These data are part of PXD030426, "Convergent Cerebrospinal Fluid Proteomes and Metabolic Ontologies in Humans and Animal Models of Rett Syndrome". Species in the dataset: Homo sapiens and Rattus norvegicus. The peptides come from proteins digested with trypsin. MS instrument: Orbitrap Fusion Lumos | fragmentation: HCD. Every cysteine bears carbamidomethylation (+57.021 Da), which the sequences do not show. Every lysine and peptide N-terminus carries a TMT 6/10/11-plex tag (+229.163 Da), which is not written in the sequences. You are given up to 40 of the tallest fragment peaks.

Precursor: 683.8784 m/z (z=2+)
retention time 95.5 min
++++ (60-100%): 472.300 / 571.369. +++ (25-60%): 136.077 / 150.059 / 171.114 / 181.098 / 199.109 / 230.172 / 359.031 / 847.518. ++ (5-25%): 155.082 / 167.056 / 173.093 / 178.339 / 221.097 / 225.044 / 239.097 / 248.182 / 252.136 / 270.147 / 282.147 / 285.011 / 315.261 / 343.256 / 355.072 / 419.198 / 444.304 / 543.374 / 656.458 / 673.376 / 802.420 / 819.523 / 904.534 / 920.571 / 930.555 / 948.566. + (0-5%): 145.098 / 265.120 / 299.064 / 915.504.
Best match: IEVLYTPTAM [high]
PTMs: only the fixed ones
Elemental formula: C60[13C]4H104N11[15N]O18S
Precursor error: +0.4 ppm
Share of listed intensity explained: 83%
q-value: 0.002
Precursor neutral mass: 1365.742 Da
Termini: one end was not made by the enzyme
Order not shown by the fragments: L4-Y5, P7-T8
Explained peaks: 136.077 (immonium Y) | 145.098 (int(TA-CO)) | 150.059 (y1) | 155.082 (int(TA-H2O)) | 171.114 (int(TP-CO)) | 173.093 (int(TA)) | 181.098 (int(TP-H2O)) | 199.109 (int(TP)) | 221.097 (y2) | 230.172 (whole tag) | 252.136 (int(PTA-H2O)) | 265.120 (int(YT)) | 270.147 (int(PTA)) | 315.261 (a1) | 343.256 (b1) | 419.198 (y4) | 444.304 (a2) | 472.300 (b2) | 543.374 (a3) | 571.369 (b3) | 819.523 (a5) | 847.518 (b5) | 920.571 (a6) | 930.555 (b6-H2O) | 948.566 (b6)